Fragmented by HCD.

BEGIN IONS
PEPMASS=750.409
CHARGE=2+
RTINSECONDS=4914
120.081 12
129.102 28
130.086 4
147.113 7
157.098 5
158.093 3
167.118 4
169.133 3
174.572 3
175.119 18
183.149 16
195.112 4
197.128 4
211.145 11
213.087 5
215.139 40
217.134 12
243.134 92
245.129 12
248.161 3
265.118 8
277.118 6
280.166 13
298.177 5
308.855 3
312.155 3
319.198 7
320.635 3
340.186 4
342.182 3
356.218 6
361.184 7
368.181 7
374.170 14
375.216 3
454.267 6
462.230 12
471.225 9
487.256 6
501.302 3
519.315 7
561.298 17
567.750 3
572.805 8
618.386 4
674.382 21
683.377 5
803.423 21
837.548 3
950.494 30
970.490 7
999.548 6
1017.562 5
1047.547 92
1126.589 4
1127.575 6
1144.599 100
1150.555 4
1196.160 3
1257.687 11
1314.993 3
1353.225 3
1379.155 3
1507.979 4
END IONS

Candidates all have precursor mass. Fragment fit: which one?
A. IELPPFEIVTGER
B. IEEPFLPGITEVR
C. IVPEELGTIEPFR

IELPPFEIVTGER (A).

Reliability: high, 99%
Peak assignments: immonium F (120.081), y1-NH3 (158.093), internal PP-CO (167.118), y1 (175.119), internal LP-CO (183.149), internal PP (195.112), internal LP (211.145), a2 (215.139), internal PF-CO (217.134), b2 (243.134), internal PF (245.129), internal FE (277.118), internal ELP (340.186), internal PPF (342.182), b3 (356.218), y3 (361.184), internal PFE (374.170), y4 (462.230), internal PPFE (471.225), internal PFEI (487.256), y5 (561.298), y10²⁺ (572.805), y6 (674.382), internal PPFEIV (683.377), y7 (803.423), y8 (950.494), y9 (1047.547), y10-H2O (1126.589), y10-NH3 (1127.575), y10 (1144.599), y11 (1257.687)